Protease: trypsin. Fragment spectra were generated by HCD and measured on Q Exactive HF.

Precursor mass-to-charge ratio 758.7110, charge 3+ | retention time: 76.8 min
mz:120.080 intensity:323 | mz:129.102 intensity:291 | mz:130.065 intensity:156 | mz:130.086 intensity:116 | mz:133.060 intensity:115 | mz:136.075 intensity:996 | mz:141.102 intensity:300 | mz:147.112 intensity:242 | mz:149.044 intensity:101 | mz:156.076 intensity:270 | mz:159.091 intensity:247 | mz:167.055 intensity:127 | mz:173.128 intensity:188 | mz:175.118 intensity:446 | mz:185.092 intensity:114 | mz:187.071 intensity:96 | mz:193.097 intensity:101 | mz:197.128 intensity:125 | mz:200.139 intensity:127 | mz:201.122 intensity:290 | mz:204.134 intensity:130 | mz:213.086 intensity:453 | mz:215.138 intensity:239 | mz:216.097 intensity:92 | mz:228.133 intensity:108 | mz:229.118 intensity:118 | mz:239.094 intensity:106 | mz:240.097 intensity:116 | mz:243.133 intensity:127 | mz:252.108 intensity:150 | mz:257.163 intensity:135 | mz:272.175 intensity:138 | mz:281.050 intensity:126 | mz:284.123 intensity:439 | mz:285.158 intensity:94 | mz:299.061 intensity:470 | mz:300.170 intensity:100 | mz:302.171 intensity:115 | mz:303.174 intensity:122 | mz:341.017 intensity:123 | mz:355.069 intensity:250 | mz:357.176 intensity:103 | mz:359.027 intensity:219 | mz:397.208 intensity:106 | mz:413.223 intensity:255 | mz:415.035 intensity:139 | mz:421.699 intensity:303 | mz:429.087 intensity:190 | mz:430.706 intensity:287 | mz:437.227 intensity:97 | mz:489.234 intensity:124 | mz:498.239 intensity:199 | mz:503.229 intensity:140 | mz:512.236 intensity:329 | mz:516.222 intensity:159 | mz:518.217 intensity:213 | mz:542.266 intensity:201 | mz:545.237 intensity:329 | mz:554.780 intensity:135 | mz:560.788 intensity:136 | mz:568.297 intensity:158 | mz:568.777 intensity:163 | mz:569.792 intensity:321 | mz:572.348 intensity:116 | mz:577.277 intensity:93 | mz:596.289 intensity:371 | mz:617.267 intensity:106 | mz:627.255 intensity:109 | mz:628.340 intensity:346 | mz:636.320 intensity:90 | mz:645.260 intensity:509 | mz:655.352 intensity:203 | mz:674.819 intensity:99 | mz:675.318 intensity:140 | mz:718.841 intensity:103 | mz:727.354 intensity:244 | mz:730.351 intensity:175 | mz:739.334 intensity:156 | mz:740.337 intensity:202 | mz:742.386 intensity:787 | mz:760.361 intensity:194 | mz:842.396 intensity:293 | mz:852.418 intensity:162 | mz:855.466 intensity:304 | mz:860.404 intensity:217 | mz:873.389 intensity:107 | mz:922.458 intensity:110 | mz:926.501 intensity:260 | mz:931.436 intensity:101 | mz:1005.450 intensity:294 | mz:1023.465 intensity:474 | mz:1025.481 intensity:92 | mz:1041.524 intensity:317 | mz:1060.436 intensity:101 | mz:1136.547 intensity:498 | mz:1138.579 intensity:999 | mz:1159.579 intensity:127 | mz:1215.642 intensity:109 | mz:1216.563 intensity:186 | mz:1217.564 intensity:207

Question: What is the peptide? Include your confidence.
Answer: [-17.0265]-QPLHHYTYLPDALSLEHTR (prob. 99%)

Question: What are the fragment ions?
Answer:
y1: 175.12
y3: 413.22
y4: 542.27
y5: 655.35
y6: 742.39
y7: 855.47
y8: 926.50
y9: 1041.52
y10: 1138.58
y10(2+): 569.79
b5: 596.29
b7: 860.40
b7(2+): 430.71
b8: 1023.47
b8(2+): 512.24
b9: 1136.55
b9(2+): 568.78
b11(2+): 674.82
y10-H2O(2+): 560.79
b7-H2O: 842.40
b7-H2O(2+): 421.70
b8-H2O: 1005.45
b8-H2O(2+): 503.23
b10-NH3: 1216.56
b16-H2O(2+): 922.46
a5: 568.30
int(LS-CO): 173.13
int(PD-CO): 185.09
int(DA): 187.07
int(LS): 201.12
int(PD): 213.09
int(LE-CO): 215.14
int(LE): 243.13
int(PDA): 284.12
int(LPDA): 397.21
int(YLPD): 489.23
imm. Y: 136.08
b11(2+) isotope: 675.32
b10-NH3 isotope: 1217.56

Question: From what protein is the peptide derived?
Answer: Nebulin (Neb, A0A571BF58), residues 1402 to 1420.

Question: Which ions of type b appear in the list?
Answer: b5, b7, b8, b9 and b11.